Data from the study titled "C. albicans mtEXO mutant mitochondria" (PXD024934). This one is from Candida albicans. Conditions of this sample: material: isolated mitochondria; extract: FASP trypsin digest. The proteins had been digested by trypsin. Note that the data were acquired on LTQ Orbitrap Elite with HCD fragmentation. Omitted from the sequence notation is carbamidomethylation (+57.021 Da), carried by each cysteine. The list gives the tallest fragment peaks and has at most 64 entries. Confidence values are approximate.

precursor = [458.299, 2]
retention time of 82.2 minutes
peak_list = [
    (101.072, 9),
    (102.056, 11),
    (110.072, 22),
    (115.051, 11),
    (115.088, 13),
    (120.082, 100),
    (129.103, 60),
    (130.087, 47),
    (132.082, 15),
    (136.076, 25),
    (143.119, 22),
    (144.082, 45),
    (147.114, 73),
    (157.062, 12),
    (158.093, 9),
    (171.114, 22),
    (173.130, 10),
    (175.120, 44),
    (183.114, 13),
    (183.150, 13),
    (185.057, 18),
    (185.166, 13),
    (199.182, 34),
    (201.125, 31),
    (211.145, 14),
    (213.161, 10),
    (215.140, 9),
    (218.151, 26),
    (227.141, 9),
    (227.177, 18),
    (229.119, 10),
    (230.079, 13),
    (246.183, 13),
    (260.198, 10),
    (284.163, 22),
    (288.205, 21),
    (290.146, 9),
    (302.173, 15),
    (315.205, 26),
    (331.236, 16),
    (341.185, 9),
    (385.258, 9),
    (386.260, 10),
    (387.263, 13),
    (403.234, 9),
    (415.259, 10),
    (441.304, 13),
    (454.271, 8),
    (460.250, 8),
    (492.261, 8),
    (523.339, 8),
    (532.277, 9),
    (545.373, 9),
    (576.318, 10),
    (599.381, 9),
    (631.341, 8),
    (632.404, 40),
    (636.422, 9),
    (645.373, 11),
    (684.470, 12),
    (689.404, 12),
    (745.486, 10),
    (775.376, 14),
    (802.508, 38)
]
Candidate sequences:
  LGISTLIAK (prob. 99%)
Modifications: none | Elemental formula: C42H78N10O12 | Matched intensity: 37% | Backbone bonds with an ion: 7 of 8 | Protein: Uncharacterized protein (CAALFM_C112830CA, A0A1D8PFH9) | Protein's organism: Candida albicans | Neutral mass: 914.583 Da | Residues the ladder does not order: T5-L6
Fragment matches: 147.114 [y1], 218.151 [y2], 331.236 [y3], 545.373 [y5], 632.404 [y6], 745.486 [y7], 802.508 [y8], 171.114 [b2], 129.103 [y1-H2O], 130.087 [y1-NH3], 201.125 [y2-NH3], 454.271 [b5-H2O], 143.119 [a2], 284.163 [internal IST-H2O], 302.173 [internal IST], 415.259 [internal ISTL]